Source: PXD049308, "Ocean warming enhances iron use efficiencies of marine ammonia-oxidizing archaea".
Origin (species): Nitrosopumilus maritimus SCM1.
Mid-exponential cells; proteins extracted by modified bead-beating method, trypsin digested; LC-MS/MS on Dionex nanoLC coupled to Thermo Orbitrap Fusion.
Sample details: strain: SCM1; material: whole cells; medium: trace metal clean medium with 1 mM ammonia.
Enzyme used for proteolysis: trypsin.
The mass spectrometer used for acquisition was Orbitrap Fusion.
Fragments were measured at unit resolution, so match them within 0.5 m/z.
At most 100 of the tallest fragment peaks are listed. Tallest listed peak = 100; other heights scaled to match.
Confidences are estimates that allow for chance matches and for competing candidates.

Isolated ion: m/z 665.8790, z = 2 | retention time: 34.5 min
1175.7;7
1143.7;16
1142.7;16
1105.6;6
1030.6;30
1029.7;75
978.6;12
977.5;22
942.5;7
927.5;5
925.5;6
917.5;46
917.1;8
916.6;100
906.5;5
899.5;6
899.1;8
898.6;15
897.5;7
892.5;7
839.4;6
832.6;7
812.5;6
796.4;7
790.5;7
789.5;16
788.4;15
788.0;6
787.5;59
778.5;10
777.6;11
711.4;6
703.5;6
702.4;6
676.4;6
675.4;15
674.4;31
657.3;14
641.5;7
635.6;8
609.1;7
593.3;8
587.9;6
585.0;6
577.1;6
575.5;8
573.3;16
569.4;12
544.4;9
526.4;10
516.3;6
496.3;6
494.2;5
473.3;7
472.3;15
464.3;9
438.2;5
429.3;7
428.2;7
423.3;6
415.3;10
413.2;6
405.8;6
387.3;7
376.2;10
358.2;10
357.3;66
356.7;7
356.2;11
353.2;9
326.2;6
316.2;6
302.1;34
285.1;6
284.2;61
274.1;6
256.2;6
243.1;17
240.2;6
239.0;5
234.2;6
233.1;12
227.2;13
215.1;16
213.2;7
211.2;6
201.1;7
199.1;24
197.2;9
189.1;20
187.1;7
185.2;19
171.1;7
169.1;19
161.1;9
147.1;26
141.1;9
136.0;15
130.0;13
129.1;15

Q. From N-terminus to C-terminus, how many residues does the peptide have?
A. Length: 12 residues.

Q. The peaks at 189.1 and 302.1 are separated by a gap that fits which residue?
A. A residue mass of 113.1, that of leucine or isoleucine (L/I), matches the observed gap of 113.0.

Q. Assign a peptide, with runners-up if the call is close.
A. STIIELTTDPLK 0.99

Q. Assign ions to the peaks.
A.
129.1  y1-H2O
147.1  y1
161.1  a2
171.1  b2-H2O
189.1  b2
243.1  y2-NH3
274.1  a3
284.2  b3-H2O
302.1  b3
357.3  y3
358.2  y3 13C
387.3  a4
415.3  b4
472.3  y4
516.3  a5
526.4  b5-H2O
544.4  b5
573.3  y5
674.4  y6
675.4  y6 13C
787.5  y7
916.6  y8
1029.7  y9
1030.6  y9 13C
1142.7  y10

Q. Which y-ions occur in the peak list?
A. y1, y3, y4, y5, y6, y7, y8, y9 and y10.